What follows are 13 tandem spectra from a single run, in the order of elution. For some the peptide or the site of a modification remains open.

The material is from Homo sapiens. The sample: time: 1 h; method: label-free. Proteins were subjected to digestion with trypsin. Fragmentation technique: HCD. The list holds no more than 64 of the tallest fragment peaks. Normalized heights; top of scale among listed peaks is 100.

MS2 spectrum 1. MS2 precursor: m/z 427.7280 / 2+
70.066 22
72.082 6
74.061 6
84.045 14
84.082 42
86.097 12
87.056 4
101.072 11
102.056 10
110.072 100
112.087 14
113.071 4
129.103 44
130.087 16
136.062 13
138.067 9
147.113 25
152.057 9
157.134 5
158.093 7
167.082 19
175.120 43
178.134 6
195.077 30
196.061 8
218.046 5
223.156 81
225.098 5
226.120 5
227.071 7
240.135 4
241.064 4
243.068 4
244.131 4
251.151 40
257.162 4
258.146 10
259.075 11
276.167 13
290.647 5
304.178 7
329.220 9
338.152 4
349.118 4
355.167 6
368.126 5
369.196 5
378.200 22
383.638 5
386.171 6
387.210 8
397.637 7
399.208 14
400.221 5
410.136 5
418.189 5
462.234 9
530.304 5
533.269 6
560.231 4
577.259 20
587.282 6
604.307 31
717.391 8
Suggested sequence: HIASGNQK (almost certain)
Monoisotopic mass: 853.4406 Da
Stretches of unproven order: S4-N6
Peak identities:
70.066 22 ?
72.082 6 ?
74.061 6 ?
84.045 14 immonium Q-NH3
84.082 42 immonium K-NH3
86.097 12 immonium L/I
87.056 4 immonium N
101.072 11 immonium Q
102.056 10 ?
110.072 100 immonium H
112.087 14 ?
113.071 4 ?
129.103 44 y1-H2O+
130.087 16 y1-NH3+
136.062 13 ?
138.067 9 ?
147.113 25 y1+
152.057 9 ?
157.134 5 ?
158.093 7 ?
167.082 19 ?
175.120 43 ?
178.134 6 ?
195.077 30 ?
196.061 8 ?
218.046 5 ?
223.156 81 a2+
225.098 5 ?
226.120 5 ?
227.071 7 ?
240.135 4 ?
241.064 4 ?
243.068 4 ?
244.131 4 ?
251.151 40 b2+
257.162 4 y2-H2O+
258.146 10 y2-NH3+
259.075 11 ?
276.167 13 ?
290.647 5 b6++
304.178 7 b3-H2O+
329.220 9 ?
338.152 4 ?
349.118 4 ?
355.167 6 ?
368.126 5 ?
369.196 5 ?
378.200 22 ?
383.638 5 ?
386.171 6 ?
387.210 8 ?
397.637 7 ?
399.208 14 ?
400.221 5 ?
410.136 5 ?
418.189 5 ?
462.234 9 ?
530.304 5 ?
533.269 6 y5+
560.231 4 ?
577.259 20 ?
587.282 6 y6-NH3+
604.307 31 y6+
717.391 8 y7+

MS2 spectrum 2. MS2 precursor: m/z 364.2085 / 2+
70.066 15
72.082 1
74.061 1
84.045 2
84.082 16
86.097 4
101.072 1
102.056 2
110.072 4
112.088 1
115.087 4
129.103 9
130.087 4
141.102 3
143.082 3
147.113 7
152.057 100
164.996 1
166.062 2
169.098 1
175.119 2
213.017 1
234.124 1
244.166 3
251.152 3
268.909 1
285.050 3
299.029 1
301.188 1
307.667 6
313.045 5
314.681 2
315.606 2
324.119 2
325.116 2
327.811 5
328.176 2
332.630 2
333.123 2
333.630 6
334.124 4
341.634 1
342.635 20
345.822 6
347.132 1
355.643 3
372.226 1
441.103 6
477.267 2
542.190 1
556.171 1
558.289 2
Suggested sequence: LHAATSK (highly likely)
Monoisotopic mass: 726.4024 Da
Stretches of unproven order: A3-S6
Peak identities:
70.066 15 ?
72.082 1 ?
74.061 1 immonium T
84.045 2 ?
84.082 16 immonium K-NH3
86.097 4 immonium L/I
101.072 1 ?
102.056 2 ?
110.072 4 immonium H
112.088 1 ?
115.087 4 ?
129.103 9 y1-H2O+
130.087 4 y1-NH3+
141.102 3 ?
143.082 3 ?
147.113 7 y1+
152.057 100 ?
164.996 1 ?
166.062 2 ?
169.098 1 ?
175.119 2 ?
213.017 1 ?
234.124 1 ?
244.166 3 ?
251.152 3 b2+
268.909 1 ?
285.050 3 ?
299.029 1 ?
301.188 1 ?
307.667 6 y6++
313.045 5 ?
314.681 2 ?
315.606 2 ?
324.119 2 ?
325.116 2 ?
327.811 5 ?
328.176 2 ?
332.630 2 ?
333.123 2 ?
333.630 6 ?
334.124 4 ?
341.634 1 ?
342.635 20 ?
345.822 6 ?
347.132 1 ?
355.643 3 ?
372.226 1 ?
441.103 6 ?
477.267 2 y5+
542.190 1 ?
556.171 1 ?
558.289 2 ?

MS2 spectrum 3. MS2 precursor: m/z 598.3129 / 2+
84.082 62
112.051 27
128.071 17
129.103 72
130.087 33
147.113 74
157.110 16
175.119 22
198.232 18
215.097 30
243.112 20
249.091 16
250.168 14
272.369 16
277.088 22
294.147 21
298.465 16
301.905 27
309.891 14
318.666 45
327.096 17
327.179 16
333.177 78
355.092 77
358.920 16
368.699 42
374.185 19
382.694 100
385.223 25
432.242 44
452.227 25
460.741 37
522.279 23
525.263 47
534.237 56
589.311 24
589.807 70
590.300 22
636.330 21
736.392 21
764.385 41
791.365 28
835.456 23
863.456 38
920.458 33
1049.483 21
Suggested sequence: RVEHNQVGEK (almost certain)
Monoisotopic mass: 1194.6105 Da
Stretches of unproven order: R1-E3
Peak identities:
84.082 62 immonium K-NH3
112.051 27 ?
128.071 17 ?
129.103 72 y1-H2O+
130.087 33 y1-NH3+
147.113 74 y1+
157.110 16 ?
175.119 22 ?
198.232 18 ?
215.097 30 ?
243.112 20 internal NQ
249.091 16 ?
250.168 14 ?
272.369 16 ?
277.088 22 ?
294.147 21 ?
298.465 16 ?
301.905 27 ?
309.891 14 ?
318.666 45 b5++
327.096 17 ?
327.179 16 ?
333.177 78 y3+
355.092 77 ?
358.920 16 ?
368.699 42 ?
374.185 19 b6-NH3++
382.694 100 b6++
385.223 25 b3+
432.242 44 y4+
452.227 25 b8-NH3++
460.741 37 b8++
522.279 23 b4+
525.263 47 b9++
534.237 56 ?
589.311 24 prec-H2O++
589.807 70 prec-NH3++
590.300 22 ?
636.330 21 b5+
736.392 21 a6+
764.385 41 b6+
791.365 28 ?
835.456 23 a7+
863.456 38 b7+
920.458 33 b8+
1049.483 21 ?

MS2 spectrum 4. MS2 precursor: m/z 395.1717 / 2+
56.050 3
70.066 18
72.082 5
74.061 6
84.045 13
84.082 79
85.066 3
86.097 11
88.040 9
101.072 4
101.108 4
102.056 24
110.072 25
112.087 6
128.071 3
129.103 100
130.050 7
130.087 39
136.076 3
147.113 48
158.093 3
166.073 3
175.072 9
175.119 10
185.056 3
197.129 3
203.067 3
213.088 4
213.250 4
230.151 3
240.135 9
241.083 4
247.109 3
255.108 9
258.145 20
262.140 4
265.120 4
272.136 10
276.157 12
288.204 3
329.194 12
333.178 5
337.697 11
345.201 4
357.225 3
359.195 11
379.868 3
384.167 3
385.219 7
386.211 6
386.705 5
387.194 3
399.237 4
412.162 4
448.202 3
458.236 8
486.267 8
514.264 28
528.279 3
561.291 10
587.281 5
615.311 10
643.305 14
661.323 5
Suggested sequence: DSEEGPR (highly likely)
Monoisotopic mass: 788.3301 Da
Stretches of unproven order: D1-S2, G5-P6
Peak identities:
56.050 3 ?
70.066 18 immonium P
72.082 5 ?
74.061 6 ?
84.045 13 immonium E-H2O
84.082 79 ?
85.066 3 ?
86.097 11 ?
88.040 9 a1+
101.072 4 ?
101.108 4 ?
102.056 24 immonium E
110.072 25 ?
112.087 6 immonium R-NH3
128.071 3 ?
129.103 100 ?
130.050 7 ?
130.087 39 ?
136.076 3 ?
147.113 48 ?
158.093 3 y1-NH3+
166.073 3 ?
175.072 9 a2+
175.119 10 y1+
185.056 3 b2-H2O+
197.129 3 ?
203.067 3 b2+
213.088 4 ?
213.250 4 ?
230.151 3 ?
240.135 9 ?
241.083 4 ?
247.109 3 ?
255.108 9 ?
258.145 20 ?
262.140 4 ?
265.120 4 ?
272.136 10 ?
276.157 12 ?
288.204 3 ?
329.194 12 y3+
333.178 5 ?
337.697 11 ?
345.201 4 ?
357.225 3 ?
359.195 11 ?
379.868 3 ?
384.167 3 ?
385.219 7 ?
386.211 6 ?
386.705 5 ?
387.194 3 ?
399.237 4 ?
412.162 4 ?
448.202 3 ?
458.236 8 y4+
486.267 8 ?
514.264 28 ?
528.279 3 ?
561.291 10 ?
587.281 5 y5+
615.311 10 ?
643.305 14 ?
661.323 5 ?

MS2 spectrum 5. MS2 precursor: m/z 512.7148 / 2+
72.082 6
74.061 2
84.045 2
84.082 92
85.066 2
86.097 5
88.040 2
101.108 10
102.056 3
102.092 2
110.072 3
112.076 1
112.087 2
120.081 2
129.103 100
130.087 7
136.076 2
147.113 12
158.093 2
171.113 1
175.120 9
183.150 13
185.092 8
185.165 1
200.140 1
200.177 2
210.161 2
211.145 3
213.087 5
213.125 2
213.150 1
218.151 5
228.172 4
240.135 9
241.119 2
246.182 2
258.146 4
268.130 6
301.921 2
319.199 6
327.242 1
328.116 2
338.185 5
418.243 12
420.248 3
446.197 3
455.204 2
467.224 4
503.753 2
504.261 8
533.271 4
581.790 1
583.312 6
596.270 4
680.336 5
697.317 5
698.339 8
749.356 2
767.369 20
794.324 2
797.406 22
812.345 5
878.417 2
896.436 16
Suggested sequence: DPDTEEYR (highly likely)
Monoisotopic mass: 1023.4145 Da
Stretches of unproven order: none
Peak identities:
72.082 6 ?
74.061 2 immonium T
84.045 2 immonium E-H2O
84.082 92 ?
85.066 2 ?
86.097 5 ?
88.040 2 a1+
101.108 10 ?
102.056 3 immonium E
102.092 2 ?
110.072 3 ?
112.076 1 ?
112.087 2 immonium R-NH3
120.081 2 ?
129.103 100 ?
130.087 7 ?
136.076 2 immonium Y
147.113 12 ?
158.093 2 y1-NH3+
171.113 1 ?
175.120 9 y1+
183.150 13 ?
185.092 8 a2+
185.165 1 ?
200.140 1 ?
200.177 2 ?
210.161 2 ?
211.145 3 ?
213.087 5 b2+
213.125 2 ?
213.150 1 ?
218.151 5 ?
228.172 4 ?
240.135 9 ?
241.119 2 ?
246.182 2 ?
258.146 4 ?
268.130 6 ?
301.921 2 ?
319.199 6 ?
327.242 1 ?
328.116 2 b3+
338.185 5 y2+
418.243 12 ?
420.248 3 ?
446.197 3 y7-H2O++
455.204 2 y7++
467.224 4 y3+
503.753 2 ?
504.261 8 ?
533.271 4 ?
581.790 1 ?
583.312 6 ?
596.270 4 y4+
680.336 5 ?
697.317 5 y5+
698.339 8 ?
749.356 2 ?
767.369 20 ?
794.324 2 y6-H2O+
797.406 22 ?
812.345 5 y6+
878.417 2 ?
896.436 16 ?
Another precursor seems to contribute: KVVDYTTAK (2+), giving 147.113 -> y1+, 218.151 -> y2+, 228.172 -> b2+, 319.199 -> y3+, 327.242 -> b3+, 420.248 -> y4+, 583.312 -> y5+, 698.339 -> y6+, 797.406 -> y7+

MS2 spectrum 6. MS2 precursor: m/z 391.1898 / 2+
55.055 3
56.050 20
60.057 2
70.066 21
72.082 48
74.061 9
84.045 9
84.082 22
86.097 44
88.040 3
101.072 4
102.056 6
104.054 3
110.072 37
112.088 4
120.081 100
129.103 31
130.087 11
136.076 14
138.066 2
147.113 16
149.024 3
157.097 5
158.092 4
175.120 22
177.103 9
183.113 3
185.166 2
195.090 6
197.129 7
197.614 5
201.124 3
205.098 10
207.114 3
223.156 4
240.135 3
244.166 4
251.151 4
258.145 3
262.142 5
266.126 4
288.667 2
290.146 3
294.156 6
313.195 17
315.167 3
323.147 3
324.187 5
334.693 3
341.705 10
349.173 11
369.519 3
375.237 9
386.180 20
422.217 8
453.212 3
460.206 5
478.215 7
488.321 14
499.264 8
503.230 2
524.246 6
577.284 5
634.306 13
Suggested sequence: FGVESDK (almost certain)
Monoisotopic mass: 780.3654 Da
Stretches of unproven order: none
Peak identities:
55.055 3 ?
56.050 20 ?
60.057 2 ?
70.066 21 ?
72.082 48 immonium V
74.061 9 ?
84.045 9 immonium E-H2O
84.082 22 immonium K-NH3
86.097 44 ?
88.040 3 immonium D
101.072 4 ?
102.056 6 immonium E
104.054 3 ?
110.072 37 ?
112.088 4 ?
120.081 100 immonium F
129.103 31 y1-H2O+
130.087 11 y1-NH3+
136.076 14 ?
138.066 2 ?
147.113 16 y1+
149.024 3 ?
157.097 5 ?
158.092 4 ?
175.120 22 ?
177.103 9 a2+
183.113 3 ?
185.166 2 ?
195.090 6 ?
197.129 7 ?
197.614 5 ?
201.124 3 ?
205.098 10 b2+
207.114 3 ?
223.156 4 ?
240.135 3 ?
244.166 4 ?
251.151 4 ?
258.145 3 ?
262.142 5 y2+
266.126 4 ?
288.667 2 ?
290.146 3 ?
294.156 6 ?
313.195 17 ?
315.167 3 ?
323.147 3 ?
324.187 5 ?
334.693 3 ?
341.705 10 ?
349.173 11 y3+
369.519 3 ?
375.237 9 ?
386.180 20 ?
422.217 8 ?
453.212 3 ?
460.206 5 y4-H2O+
478.215 7 y4+
488.321 14 ?
499.264 8 ?
503.230 2 ?
524.246 6 ?
577.284 5 y5+
634.306 13 y6+

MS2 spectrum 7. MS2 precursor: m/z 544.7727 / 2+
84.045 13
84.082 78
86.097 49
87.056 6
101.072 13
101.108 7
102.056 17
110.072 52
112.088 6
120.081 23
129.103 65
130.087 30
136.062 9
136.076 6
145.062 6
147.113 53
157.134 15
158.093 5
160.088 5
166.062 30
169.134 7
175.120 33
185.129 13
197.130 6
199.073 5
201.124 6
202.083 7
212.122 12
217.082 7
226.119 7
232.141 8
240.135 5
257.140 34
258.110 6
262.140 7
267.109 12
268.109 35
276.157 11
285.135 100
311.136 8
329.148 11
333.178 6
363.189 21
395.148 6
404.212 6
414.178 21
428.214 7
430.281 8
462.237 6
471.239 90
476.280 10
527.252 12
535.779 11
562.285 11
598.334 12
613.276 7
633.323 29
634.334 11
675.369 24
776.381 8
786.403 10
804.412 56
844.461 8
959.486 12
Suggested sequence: FHEAQLSEK (almost certain)
Monoisotopic mass: 1087.5298 Da
Stretches of unproven order: A4-Q5
Peak identities:
84.045 13 immonium E-H2O
84.082 78 immonium K-NH3
86.097 49 immonium L/I
87.056 6 ?
101.072 13 immonium Q
101.108 7 immonium K
102.056 17 immonium E
110.072 52 immonium H
112.088 6 ?
120.081 23 immonium F
129.103 65 y1-H2O+
130.087 30 y1-NH3+
136.062 9 ?
136.076 6 ?
145.062 6 ?
147.113 53 y1+
157.134 15 ?
158.093 5 ?
160.088 5 ?
166.062 30 ?
169.134 7 ?
175.120 33 ?
185.129 13 ?
197.130 6 ?
199.073 5 internal SE-H2O
201.124 6 internal LS
202.083 7 ?
212.122 12 ?
217.082 7 internal SE
226.119 7 ?
232.141 8 ?
240.135 5 ?
257.140 34 a2+
258.110 6 ?
262.140 7 ?
267.109 12 internal HE
268.109 35 ?
276.157 11 y2+
285.135 100 b2+
311.136 8 internal EAQ-H2O
329.148 11 internal EAQ
333.178 6 ?
363.189 21 y3+
395.148 6 ?
404.212 6 ?
414.178 21 b3+
428.214 7 ?
430.281 8 ?
462.237 6 y8-H2O++
471.239 90 y8++
476.280 10 ?
527.252 12 ?
535.779 11 ?
562.285 11 ?
598.334 12 ?
613.276 7 b5+
633.323 29 ?
634.334 11 ?
675.369 24 y6+
776.381 8 ?
786.403 10 y7-H2O+
804.412 56 y7+
844.461 8 ?
959.486 12 ?

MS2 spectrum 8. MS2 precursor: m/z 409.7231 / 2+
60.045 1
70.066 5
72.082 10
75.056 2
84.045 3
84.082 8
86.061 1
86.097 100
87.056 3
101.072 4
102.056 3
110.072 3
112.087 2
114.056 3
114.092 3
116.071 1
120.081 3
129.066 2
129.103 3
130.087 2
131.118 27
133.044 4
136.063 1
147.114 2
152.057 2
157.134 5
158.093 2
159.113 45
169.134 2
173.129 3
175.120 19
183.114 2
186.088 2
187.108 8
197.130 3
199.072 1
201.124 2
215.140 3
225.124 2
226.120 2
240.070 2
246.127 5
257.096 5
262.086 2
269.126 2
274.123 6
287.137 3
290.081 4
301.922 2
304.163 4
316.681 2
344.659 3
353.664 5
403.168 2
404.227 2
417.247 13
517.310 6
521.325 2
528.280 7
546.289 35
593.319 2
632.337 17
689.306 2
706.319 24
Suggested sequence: SVDLQTR (highly likely)
Monoisotopic mass: 817.4294 Da
Stretches of unproven order: S1-V2, Q5-T6
Peak identities:
60.045 1 a1+
70.066 5 ?
72.082 10 immonium V
75.056 2 ?
84.045 3 immonium Q-NH3
84.082 8 ?
86.061 1 ?
86.097 100 immonium L/I
87.056 3 ?
101.072 4 immonium Q
102.056 3 ?
110.072 3 ?
112.087 2 immonium R-NH3
114.056 3 ?
114.092 3 ?
116.071 1 ?
120.081 3 ?
129.066 2 ?
129.103 3 ?
130.087 2 ?
131.118 27 ?
133.044 4 ?
136.063 1 ?
147.114 2 ?
152.057 2 ?
157.134 5 ?
158.093 2 y1-NH3+
159.113 45 a2+
169.134 2 ?
173.129 3 ?
175.120 19 y1+
183.114 2 ?
186.088 2 ?
187.108 8 b2+
197.130 3 ?
199.072 1 ?
201.124 2 ?
215.140 3 ?
225.124 2 ?
226.120 2 ?
240.070 2 ?
246.127 5 ?
257.096 5 ?
262.086 2 ?
269.126 2 ?
274.123 6 ?
287.137 3 ?
290.081 4 ?
301.922 2 ?
304.163 4 ?
316.681 2 ?
344.659 3 ?
353.664 5 ?
403.168 2 ?
404.227 2 y3+
417.247 13 ?
517.310 6 y4+
521.325 2 ?
528.280 7 ?
546.289 35 ?
593.319 2 ?
632.337 17 y5+
689.306 2 ?
706.319 24 ?

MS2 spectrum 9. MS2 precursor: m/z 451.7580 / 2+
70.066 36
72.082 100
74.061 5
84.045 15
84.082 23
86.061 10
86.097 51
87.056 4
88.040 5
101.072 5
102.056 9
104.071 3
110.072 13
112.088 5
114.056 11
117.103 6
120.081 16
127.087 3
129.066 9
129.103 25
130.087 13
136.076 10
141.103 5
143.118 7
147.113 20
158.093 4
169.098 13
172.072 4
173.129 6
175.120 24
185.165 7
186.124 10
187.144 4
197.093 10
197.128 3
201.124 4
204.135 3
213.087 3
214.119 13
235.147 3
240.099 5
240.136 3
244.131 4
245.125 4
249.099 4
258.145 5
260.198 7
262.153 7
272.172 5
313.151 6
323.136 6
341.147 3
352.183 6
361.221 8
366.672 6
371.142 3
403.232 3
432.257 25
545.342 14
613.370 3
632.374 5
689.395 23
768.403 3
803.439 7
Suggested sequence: VNGSLAVSR (almost certain)
Monoisotopic mass: 901.4981 Da
Stretches of unproven order: none
Peak identities:
70.066 36 ?
72.082 100 immonium V
74.061 5 ?
84.045 15 ?
84.082 23 ?
86.061 10 ?
86.097 51 immonium L/I
87.056 4 immonium N
88.040 5 ?
101.072 5 ?
102.056 9 ?
104.071 3 ?
110.072 13 ?
112.088 5 immonium R-NH3
114.056 11 ?
117.103 6 ?
120.081 16 ?
127.087 3 ?
129.066 9 ?
129.103 25 ?
130.087 13 ?
136.076 10 ?
141.103 5 ?
143.118 7 ?
147.113 20 ?
158.093 4 y1-NH3+
169.098 13 ?
172.072 4 internal NG
173.129 6 internal SL-CO
175.120 24 y1+
185.165 7 ?
186.124 10 a2+
187.144 4 ?
197.093 10 b2-NH3+
197.128 3 ?
201.124 4 internal SL
204.135 3 ?
213.087 3 ?
214.119 13 b2+
235.147 3 ?
240.099 5 ?
240.136 3 internal GSL-H2O
244.131 4 ?
245.125 4 y2-NH3+
249.099 4 ?
258.145 5 internal GSL
260.198 7 ?
262.153 7 y2+
272.172 5 ?
313.151 6 ?
323.136 6 ?
341.147 3 b4-NH3+
352.183 6 ?
361.221 8 y3+
366.672 6 ?
371.142 3 ?
403.232 3 ?
432.257 25 y4+
545.342 14 y5+
613.370 3 ?
632.374 5 y6+
689.395 23 y7+
768.403 3 ?
803.439 7 y8+

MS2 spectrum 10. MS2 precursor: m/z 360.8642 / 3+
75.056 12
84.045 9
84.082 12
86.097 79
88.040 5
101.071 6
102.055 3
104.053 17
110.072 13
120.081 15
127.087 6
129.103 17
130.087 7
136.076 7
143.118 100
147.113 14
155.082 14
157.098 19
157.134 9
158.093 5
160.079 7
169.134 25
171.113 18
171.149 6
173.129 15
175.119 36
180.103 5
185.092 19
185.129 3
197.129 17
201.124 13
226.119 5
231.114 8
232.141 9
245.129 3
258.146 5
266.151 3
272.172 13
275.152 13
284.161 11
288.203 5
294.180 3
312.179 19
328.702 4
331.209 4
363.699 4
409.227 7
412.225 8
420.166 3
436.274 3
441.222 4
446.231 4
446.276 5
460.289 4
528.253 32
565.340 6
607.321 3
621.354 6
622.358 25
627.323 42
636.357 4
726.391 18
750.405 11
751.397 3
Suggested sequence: GISPVVSEHR (almost certain)
Monoisotopic mass: 1079.5724 Da
Stretches of unproven order: G1-I2
Peak identities:
75.056 12 ?
84.045 9 immonium E-H2O
84.082 12 ?
86.097 79 immonium L/I
88.040 5 ?
101.071 6 ?
102.055 3 immonium E
104.053 17 ?
110.072 13 immonium H
120.081 15 ?
127.087 6 ?
129.103 17 ?
130.087 7 ?
136.076 7 ?
143.118 100 a2+
147.113 14 ?
155.082 14 ?
157.098 19 internal SP-CO
157.134 9 ?
158.093 5 y1-NH3+
160.079 7 ?
169.134 25 internal PV-CO
171.113 18 b2+
171.149 6 ?
173.129 15 internal IS-CO
175.119 36 y1+
180.103 5 ?
185.092 19 internal SP
185.129 3 ?
197.129 17 internal PV
201.124 13 internal IS
226.119 5 ?
231.114 8 ?
232.141 9 ?
245.129 3 ?
258.146 5 b3+
266.151 3 internal SPV-H2O
272.172 13 ?
275.152 13 y7+++
284.161 11 internal SPV
288.203 5 ?
294.180 3 ?
312.179 19 y2+
328.702 4 ?
331.209 4 ?
363.699 4 y6++
409.227 7 ?
412.225 8 y7++
420.166 3 ?
436.274 3 ?
441.222 4 y3+
446.231 4 ?
446.276 5 ?
460.289 4 ?
528.253 32 y4+
565.340 6 ?
607.321 3 ?
621.354 6 ?
622.358 25 b7-H2O+
627.323 42 y5+
636.357 4 ?
726.391 18 y6+
750.405 11 ?
751.397 3 b8-H2O+

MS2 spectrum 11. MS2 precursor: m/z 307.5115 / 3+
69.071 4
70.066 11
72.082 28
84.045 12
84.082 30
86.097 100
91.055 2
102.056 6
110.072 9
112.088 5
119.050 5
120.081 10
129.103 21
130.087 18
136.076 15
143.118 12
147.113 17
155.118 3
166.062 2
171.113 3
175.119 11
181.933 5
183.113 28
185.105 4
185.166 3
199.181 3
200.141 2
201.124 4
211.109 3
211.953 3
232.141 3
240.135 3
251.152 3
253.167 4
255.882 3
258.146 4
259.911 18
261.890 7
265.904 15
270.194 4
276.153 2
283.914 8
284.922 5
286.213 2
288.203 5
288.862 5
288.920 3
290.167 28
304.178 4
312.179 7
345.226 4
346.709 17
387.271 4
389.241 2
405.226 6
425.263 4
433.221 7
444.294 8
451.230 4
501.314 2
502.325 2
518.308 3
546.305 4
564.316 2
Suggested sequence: EVIRFEK (highly likely)
Monoisotopic mass: 919.5127 Da
Stretches of unproven order: E1-V2, R4-F5
Peak identities:
69.071 4 ?
70.066 11 ?
72.082 28 immonium V
84.045 12 immonium E-H2O
84.082 30 immonium K-NH3
86.097 100 immonium L/I
91.055 2 ?
102.056 6 a1+
110.072 9 ?
112.088 5 immonium R-NH3
119.050 5 ?
120.081 10 immonium F
129.103 21 y1-H2O+
130.087 18 y1-NH3+
136.076 15 ?
143.118 12 ?
147.113 17 y1+
155.118 3 ?
166.062 2 ?
171.113 3 ?
175.119 11 ?
181.933 5 ?
183.113 28 ?
185.105 4 ?
185.166 3 ?
199.181 3 ?
200.141 2 ?
201.124 4 a2+
211.109 3 b2-H2O+
211.953 3 ?
232.141 3 ?
240.135 3 ?
251.152 3 ?
253.167 4 ?
255.882 3 ?
258.146 4 y2-H2O+
259.911 18 ?
261.890 7 ?
265.904 15 ?
270.194 4 internal IR
276.153 2 y2+
283.914 8 ?
284.922 5 ?
286.213 2 ?
288.203 5 ?
288.862 5 ?
288.920 3 ?
290.167 28 y4++
304.178 4 internal RF
312.179 7 ?
345.226 4 ?
346.709 17 y5++
387.271 4 ?
389.241 2 ?
405.226 6 ?
425.263 4 ?
433.221 7 internal RFE
444.294 8 ?
451.230 4 ?
501.314 2 ?
502.325 2 ?
518.308 3 ?
546.305 4 internal IRFE
564.316 2 ?

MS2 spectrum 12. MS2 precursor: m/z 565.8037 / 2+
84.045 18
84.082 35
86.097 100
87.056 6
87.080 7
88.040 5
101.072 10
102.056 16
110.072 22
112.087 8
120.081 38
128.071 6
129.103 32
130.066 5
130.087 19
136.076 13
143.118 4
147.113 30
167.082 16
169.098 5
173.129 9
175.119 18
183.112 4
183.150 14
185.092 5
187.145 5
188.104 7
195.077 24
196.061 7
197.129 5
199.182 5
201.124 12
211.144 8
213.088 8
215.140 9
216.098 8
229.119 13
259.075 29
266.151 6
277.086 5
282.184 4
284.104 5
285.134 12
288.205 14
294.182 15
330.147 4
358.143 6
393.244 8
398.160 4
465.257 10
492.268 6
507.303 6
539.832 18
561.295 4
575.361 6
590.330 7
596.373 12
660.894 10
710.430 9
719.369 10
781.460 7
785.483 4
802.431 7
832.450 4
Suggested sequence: NTLLQDLADK (more likely than not)
Peak identities:
84.045 18 immonium Q-NH3
84.082 35 immonium K-NH3
86.097 100 immonium L/I
87.056 6 a1+
87.080 7 ?
88.040 5 immonium D
101.072 10 immonium Q
102.056 16 ?
110.072 22 ?
112.087 8 ?
120.081 38 ?
128.071 6 ?
129.103 32 y1-H2O+
130.066 5 ?
130.087 19 y1-NH3+
136.076 13 ?
143.118 4 ?
147.113 30 y1+
167.082 16 ?
169.098 5 ?
173.129 9 ?
175.119 18 ?
183.112 4 ?
183.150 14 ?
185.092 5 ?
187.145 5 ?
188.104 7 a2+
195.077 24 ?
196.061 7 ?
197.129 5 ?
199.182 5 ?
201.124 12 ?
211.144 8 ?
213.088 8 ?
215.140 9 ?
216.098 8 b2+
229.119 13 ?
259.075 29 ?
266.151 6 ?
277.086 5 ?
282.184 4 ?
284.104 5 ?
285.134 12 ?
288.205 14 ?
294.182 15 ?
330.147 4 ?
358.143 6 ?
393.244 8 ?
398.160 4 ?
465.257 10 ?
492.268 6 ?
507.303 6 ?
539.832 18 ?
561.295 4 y5+
575.361 6 ?
590.330 7 ?
596.373 12 ?
660.894 10 ?
710.430 9 ?
719.369 10 ?
781.460 7 ?
785.483 4 ?
802.431 7 y7+
832.450 4 ?

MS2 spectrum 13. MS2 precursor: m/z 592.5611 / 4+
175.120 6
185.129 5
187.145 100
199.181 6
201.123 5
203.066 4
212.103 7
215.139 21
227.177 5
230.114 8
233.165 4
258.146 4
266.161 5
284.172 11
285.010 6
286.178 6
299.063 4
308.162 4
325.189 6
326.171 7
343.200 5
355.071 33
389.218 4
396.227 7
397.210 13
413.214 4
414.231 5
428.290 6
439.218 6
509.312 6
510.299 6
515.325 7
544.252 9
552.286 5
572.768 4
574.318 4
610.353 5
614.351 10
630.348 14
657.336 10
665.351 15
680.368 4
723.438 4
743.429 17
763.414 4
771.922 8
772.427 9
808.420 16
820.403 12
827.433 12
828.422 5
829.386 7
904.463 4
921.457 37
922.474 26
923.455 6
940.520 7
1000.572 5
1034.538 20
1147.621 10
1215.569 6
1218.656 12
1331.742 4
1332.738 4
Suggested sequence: VNHLYSDLSDALVIFQLYEK (highly likely)
Monoisotopic mass: 2366.2158 Da
Stretches of unproven order: V1-D7, L8-D10, L12-V13, Q16-L17, Y18-K20
Peak identities:
175.120 6 ?
185.129 5 ?
187.145 100 ?
199.181 6 ?
201.123 5 ?
203.066 4 ?
212.103 7 ?
215.139 21 ?
227.177 5 ?
230.114 8 ?
233.165 4 ?
258.146 4 y2-H2O+
266.161 5 ?
284.172 11 ?
285.010 6 ?
286.178 6 ?
299.063 4 ?
308.162 4 ?
325.189 6 ?
326.171 7 ?
343.200 5 ?
355.071 33 ?
389.218 4 ?
396.227 7 ?
397.210 13 ?
413.214 4 ?
414.231 5 ?
428.290 6 ?
439.218 6 y3+
509.312 6 ?
510.299 6 ?
515.325 7 ?
544.252 9 ?
552.286 5 ?
572.768 4 b10++
574.318 4 ?
610.353 5 ?
614.351 10 ?
630.348 14 ?
657.336 10 ?
665.351 15 ?
680.368 4 y5+
723.438 4 ?
743.429 17 ?
763.414 4 ?
771.922 8 ?
772.427 9 ?
808.420 16 ?
820.403 12 ?
827.433 12 y6+
828.422 5 ?
829.386 7 b7+
904.463 4 ?
921.457 37 ?
922.474 26 ?
923.455 6 ?
940.520 7 y7+
1000.572 5 ?
1034.538 20 ?
1147.621 10 ?
1215.569 6 b11+
1218.656 12 ?
1331.742 4 ?
1332.738 4 ?